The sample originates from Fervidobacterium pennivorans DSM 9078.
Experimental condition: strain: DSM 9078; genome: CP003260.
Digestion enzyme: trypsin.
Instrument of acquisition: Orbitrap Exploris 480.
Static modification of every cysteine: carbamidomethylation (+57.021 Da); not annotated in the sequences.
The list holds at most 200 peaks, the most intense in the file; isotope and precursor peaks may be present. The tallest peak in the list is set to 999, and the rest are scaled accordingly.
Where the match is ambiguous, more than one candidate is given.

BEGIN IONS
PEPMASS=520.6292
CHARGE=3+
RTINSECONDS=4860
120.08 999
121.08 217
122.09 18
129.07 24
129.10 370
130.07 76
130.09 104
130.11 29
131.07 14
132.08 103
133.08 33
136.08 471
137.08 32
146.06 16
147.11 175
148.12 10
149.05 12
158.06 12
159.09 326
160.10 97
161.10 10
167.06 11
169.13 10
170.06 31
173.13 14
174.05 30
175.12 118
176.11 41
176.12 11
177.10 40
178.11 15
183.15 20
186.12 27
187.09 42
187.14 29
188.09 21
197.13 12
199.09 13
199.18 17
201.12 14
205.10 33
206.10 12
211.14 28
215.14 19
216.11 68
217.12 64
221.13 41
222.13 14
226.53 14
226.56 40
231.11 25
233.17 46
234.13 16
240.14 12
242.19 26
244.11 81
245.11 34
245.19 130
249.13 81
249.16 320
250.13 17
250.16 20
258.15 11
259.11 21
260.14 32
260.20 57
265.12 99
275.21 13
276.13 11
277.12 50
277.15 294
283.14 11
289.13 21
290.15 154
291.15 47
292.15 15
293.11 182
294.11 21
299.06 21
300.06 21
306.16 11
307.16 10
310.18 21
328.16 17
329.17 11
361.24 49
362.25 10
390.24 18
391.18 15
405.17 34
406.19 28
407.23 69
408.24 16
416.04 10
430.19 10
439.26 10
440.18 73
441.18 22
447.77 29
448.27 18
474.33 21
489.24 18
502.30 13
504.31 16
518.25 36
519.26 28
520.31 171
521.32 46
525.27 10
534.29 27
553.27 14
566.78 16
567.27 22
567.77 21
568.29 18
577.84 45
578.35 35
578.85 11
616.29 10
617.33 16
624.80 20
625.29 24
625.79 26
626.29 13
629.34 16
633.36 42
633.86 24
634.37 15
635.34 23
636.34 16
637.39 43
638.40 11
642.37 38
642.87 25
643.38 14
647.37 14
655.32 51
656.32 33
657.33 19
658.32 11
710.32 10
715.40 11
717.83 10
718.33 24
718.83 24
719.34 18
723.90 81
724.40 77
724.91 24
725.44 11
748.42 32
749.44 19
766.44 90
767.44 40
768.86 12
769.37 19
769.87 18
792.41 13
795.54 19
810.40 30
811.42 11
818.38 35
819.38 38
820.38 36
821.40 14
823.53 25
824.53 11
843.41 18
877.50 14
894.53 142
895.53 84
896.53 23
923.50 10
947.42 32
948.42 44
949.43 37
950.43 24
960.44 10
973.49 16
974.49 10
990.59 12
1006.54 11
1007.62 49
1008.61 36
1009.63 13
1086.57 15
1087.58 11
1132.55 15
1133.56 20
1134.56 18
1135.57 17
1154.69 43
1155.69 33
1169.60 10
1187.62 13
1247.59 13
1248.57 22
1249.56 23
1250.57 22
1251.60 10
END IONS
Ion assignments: 147.11 [y1+], 260.20 [y2+], 361.24 [y3+], 474.33 [y4+], 637.39 [y5+], 766.44 [y6+], 894.53 [y7+], 447.77 [y7++], 1007.62 [y8+], 504.31 [y8++], 1154.69 [y9+], 577.84 [y9++], 642.37 [y10++], 723.90 [y11++], 277.15 [b2+], 553.27 [b4+], 923.50 [b7+], 129.10 [y1-H2O+], 130.09 [y1-NH3+], 242.19 [y2-H2O+], 748.42 [y6-H2O+], 877.50 [y7-NH3+], 439.26 [y7-NH3++], 990.59 [y8-NH3+], 633.36 [y10-H2O++], 249.16 [a2+], 525.27 [a4+], 187.14 [internal IT-CO], 197.13 [internal IT-H2O], 215.14 [internal IT], 240.14 [internal KE-H2O], 249.13 [internal EF-CO], 258.15 [internal KE], 259.11 [internal EF-H2O], 265.12 [internal YE-CO], 277.12 [internal EF], 293.11 [internal YE], 440.18 [internal YEF], 534.29 [internal IKEY], 120.08 [immonium F], 136.08 [immonium Y], 121.08 [immonium F iso1], 122.09 [immonium F iso2], 130.11 [y1-H2O+ iso1], 137.08 [immonium Y iso1], 148.12 [y1+ iso1], 250.13 [internal EF-CO iso1], 250.16 [a2+ iso1], 294.11 [internal YE iso1], 362.25 [y3+ iso1], 441.18 [internal YEF iso1], 448.27 [y7++ iso1], 578.35 [y9++ iso1], 578.85 [y9++ iso2], 633.86 [y10-H2O++ iso1], 642.87 [y10++ iso1], 724.40 [y11++ iso1], 767.44 [y6+ iso1], 895.53 [y7+ iso1], 896.53 [y7+ iso2], 1155.69 [y9+ iso1]
Likeliest peptide: IYEFIKEYITIK - very high
Modifications: none | Elemental formula: C77H118N14O20 | Precursor error: +0.7 ppm | Intensity explained: 55% | Bonds covered: 11 of 11 | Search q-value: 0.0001 | Protein: LexA repressor (lexA, H9UC63) | Protein positions: 11-22 | Species: Fervidobacterium pennivorans | Precursor neutral mass: 1558.866 Da | Residues whose order the peaks leave open: none